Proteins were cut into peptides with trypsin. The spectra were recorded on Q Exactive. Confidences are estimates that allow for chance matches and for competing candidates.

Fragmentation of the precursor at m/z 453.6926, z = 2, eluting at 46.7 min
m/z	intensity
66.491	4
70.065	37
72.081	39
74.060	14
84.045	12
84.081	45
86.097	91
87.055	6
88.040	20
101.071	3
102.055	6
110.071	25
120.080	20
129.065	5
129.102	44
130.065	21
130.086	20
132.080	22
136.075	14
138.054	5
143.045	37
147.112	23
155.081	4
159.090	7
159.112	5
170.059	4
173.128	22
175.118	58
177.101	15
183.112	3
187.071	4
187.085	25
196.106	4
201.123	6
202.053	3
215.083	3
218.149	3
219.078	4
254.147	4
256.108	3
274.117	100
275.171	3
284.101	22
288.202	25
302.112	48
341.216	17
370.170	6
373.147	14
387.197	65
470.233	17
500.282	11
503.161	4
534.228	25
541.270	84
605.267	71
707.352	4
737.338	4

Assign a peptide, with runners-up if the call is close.
1. DWAM[Oxidation]PDR | 98%

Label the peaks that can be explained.
y1 (175.12); y3 (387.20); y4 (534.23); y5 (605.27); b2 (302.11); b3 (373.15); y3-NH3 (370.17); y4-CH4SO (470.23); y5-CH4SO (541.27); b2-H2O (284.10); a1 (88.04); a2 (274.12); immonium P (70.07); immonium W (159.09)

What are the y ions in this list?
y1, y3, y4 and y5.

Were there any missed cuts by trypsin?
It has none.

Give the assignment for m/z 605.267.
m/z 605.267 is labelled y5, which refers to the last 5 residues (AMPDR), charge 1+.